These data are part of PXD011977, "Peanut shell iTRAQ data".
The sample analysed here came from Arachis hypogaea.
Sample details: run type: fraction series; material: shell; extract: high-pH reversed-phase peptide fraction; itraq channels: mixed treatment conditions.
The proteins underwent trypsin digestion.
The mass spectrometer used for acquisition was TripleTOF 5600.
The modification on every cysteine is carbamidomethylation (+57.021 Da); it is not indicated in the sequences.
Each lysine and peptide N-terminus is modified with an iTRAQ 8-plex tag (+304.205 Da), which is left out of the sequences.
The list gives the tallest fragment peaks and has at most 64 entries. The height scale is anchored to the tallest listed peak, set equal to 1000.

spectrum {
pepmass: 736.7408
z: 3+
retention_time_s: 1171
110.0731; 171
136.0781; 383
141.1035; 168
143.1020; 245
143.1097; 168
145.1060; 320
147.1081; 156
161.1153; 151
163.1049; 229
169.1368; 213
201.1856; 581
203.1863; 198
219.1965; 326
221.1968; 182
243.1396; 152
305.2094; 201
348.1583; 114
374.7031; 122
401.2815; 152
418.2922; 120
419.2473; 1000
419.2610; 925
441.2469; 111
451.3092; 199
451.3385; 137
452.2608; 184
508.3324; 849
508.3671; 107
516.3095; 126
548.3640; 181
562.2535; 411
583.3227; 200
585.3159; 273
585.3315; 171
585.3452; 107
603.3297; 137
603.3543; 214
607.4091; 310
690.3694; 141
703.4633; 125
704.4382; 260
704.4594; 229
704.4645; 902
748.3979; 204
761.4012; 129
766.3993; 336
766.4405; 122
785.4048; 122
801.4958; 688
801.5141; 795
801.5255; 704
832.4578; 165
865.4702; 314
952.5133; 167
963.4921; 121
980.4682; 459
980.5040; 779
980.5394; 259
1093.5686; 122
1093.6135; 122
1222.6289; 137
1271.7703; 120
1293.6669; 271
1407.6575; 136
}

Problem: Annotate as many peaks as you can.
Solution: b1+ = 419.2610, y2+ = 508.3324, y5+ = 801.5141, b6+ = 980.5040, int(PSYVD) = 562.2535, imm Y = 136.0781, b4+ = 766.3993, b5+ = 865.4702, y3+ = 607.4091, b9+ = 1293.6669, y4+ = 704.4594, b4-H2O+ = 748.3979, y1+ = 451.3092, b3-H2O+ = 585.3315, b3+ = 603.3297, b8+ = 1222.6289, b2+ = 516.3095, b7+ = 1093.5686

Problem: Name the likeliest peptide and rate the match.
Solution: NPSYVDLEANPPVGK
Chance of being right: 0.99